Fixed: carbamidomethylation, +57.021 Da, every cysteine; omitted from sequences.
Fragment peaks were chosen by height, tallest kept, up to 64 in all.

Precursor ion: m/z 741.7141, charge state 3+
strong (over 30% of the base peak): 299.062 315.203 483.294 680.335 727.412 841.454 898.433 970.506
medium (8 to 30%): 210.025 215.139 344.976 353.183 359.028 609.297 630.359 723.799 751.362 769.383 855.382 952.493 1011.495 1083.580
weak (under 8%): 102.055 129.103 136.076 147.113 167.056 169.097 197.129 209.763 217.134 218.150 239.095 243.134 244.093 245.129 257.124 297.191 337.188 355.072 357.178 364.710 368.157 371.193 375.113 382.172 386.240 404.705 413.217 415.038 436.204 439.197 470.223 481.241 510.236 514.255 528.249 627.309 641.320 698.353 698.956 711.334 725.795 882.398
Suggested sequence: ELQQQAAELEIENPFPAPAK [very high]
Modifications: none
Chemical formula: C99H155N25O33
Monoisotopic mass: 2222.1219 Da
Precursor mass error: -0.6 ppm
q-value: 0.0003
From protein: Putative NADH:ubiquinone oxidoreductase 17.8 kDa subunit (CHLRE_12g555150v5, Q6V505)
Protein positions: 130-149
Observed mass: 2222.120 Da
Order taken from the database: E1-L2, L9-E10
What each peak is:
- y7, 727.412
- y5, 483.294
- b8, 898.433
- y8, 841.454
- y3, 315.203
- y9, 970.506
- b6-18, 680.335
- y10, 1083.580
- y9-18, 952.493
- b3-18, 353.183
- b5-18, 609.297
- y6, 630.359
- b7, 769.383
- a2, 215.139
- b6, 698.353
- internal PFPA, 413.217
- b2, 243.134
- internal QQ, 257.124
- internal PF-28, 217.134
- internal PF, 245.129
- b5, 627.309
- b4-18, 481.241
- b3, 371.193
- y4, 386.240
- internal IEN, 357.178
- internal PAPA, 337.188
- y2, 218.150
- internal PA, 169.097
- y1, 147.113
- internal EN, 244.093
- a1, 102.055
- y3-18, 297.191
- y1-18, 129.103

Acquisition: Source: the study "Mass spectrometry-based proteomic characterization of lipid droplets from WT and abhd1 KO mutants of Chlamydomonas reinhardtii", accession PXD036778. This sample is of Chlamydomonas reinhardtii origin. Lipid droplets were isolated from nitrogen-starved Chlamydomonas reinhardtii wild type and two abhd1 insertional knockout mutants. Label-free proteomics compares the LD protein composition between the mutants and wild type, with three replicates each. Experimental condition: material: isolated lipid droplets; treatment: nitrogen starvation; genotype: abhd1-2 knockout. Digested with trypsin. Spectrometer: Q Exactive HF.